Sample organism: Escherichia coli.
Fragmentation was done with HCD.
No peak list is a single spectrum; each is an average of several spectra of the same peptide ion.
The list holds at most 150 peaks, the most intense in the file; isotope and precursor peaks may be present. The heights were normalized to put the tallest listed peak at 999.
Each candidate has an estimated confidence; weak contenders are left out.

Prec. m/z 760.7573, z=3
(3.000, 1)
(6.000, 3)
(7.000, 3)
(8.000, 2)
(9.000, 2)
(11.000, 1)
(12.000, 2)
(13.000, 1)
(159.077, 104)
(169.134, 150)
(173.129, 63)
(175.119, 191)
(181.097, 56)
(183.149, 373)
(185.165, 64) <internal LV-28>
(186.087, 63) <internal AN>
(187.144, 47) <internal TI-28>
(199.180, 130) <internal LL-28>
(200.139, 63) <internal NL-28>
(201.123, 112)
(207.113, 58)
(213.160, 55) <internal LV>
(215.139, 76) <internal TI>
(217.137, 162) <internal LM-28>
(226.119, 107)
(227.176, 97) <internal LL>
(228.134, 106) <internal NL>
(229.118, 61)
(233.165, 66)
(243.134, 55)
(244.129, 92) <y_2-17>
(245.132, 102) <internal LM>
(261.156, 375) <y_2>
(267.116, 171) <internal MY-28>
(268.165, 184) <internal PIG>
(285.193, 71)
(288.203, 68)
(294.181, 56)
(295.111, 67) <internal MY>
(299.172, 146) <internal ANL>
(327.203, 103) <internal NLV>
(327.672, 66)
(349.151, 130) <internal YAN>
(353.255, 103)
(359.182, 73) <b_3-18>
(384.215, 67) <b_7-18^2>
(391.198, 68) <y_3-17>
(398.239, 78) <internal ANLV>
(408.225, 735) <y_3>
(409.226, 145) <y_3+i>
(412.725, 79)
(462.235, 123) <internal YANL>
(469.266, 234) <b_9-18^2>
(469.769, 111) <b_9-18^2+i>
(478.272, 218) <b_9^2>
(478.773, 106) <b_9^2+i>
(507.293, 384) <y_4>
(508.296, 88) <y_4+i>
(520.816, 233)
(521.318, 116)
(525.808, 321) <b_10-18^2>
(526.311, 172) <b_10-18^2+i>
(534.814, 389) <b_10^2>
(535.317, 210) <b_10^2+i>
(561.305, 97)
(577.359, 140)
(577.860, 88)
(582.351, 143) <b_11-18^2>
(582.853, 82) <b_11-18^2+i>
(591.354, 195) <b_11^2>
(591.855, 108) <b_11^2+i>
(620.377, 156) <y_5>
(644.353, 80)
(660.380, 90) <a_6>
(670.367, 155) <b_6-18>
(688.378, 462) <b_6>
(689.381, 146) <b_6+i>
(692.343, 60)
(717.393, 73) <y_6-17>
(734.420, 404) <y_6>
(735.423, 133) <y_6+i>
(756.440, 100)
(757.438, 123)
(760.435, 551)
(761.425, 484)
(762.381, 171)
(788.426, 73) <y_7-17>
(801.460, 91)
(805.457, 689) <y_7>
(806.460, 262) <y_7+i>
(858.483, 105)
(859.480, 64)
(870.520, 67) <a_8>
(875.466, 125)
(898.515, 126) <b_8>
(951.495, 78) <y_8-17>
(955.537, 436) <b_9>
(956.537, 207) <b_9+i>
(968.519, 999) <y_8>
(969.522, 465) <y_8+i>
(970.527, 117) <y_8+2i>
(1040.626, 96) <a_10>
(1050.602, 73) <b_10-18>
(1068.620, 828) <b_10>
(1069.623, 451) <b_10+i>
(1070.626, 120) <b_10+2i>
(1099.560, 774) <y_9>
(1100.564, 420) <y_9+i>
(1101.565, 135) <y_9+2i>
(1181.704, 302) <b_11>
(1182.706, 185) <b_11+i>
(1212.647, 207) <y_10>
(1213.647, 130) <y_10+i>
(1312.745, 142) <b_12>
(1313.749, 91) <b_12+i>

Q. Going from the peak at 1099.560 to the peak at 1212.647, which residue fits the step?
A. The gap is 113.087, which matches leucine or isoleucine (L/I), residue mass 113.084.

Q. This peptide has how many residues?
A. Residue count: 20.

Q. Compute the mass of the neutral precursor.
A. Take the m/z, subtract 1.00728, multiply what remains by 3, and you get 2279.250 Da.

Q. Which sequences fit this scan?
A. Q[Gln->pyro-Glu]KHPTIPIGLLMYANLVFNK - secure

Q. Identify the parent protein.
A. Tryptophan synthase alpha chain (trpA, P0A877), residues 90 to 109.

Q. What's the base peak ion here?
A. m/z 968.519 is assigned as y_8, that is, the last 8 residues (YANLVFNK), charge 1+.